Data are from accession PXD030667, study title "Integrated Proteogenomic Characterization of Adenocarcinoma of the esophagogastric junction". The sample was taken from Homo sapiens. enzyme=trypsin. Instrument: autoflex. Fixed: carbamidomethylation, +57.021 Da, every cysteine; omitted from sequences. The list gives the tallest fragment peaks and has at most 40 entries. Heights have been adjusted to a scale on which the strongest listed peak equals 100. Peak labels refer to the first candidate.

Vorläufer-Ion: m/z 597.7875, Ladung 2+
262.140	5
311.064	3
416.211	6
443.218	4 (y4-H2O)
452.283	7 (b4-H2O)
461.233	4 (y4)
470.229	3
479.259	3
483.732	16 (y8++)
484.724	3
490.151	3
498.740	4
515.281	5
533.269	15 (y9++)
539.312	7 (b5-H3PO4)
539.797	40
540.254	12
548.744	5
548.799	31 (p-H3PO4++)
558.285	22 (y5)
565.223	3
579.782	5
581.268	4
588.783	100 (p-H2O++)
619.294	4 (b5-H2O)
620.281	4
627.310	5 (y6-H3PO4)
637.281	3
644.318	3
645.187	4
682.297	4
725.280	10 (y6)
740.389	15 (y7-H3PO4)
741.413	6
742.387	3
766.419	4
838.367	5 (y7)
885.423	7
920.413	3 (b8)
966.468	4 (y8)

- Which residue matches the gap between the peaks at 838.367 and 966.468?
  Difference 128.101, in line with lysine (K) (residue mass 128.095).

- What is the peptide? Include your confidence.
    EVKLS(+79.97)PEGQK 99%

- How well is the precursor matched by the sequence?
  Expected m/z 597.7919; deviation -7.4 ppm.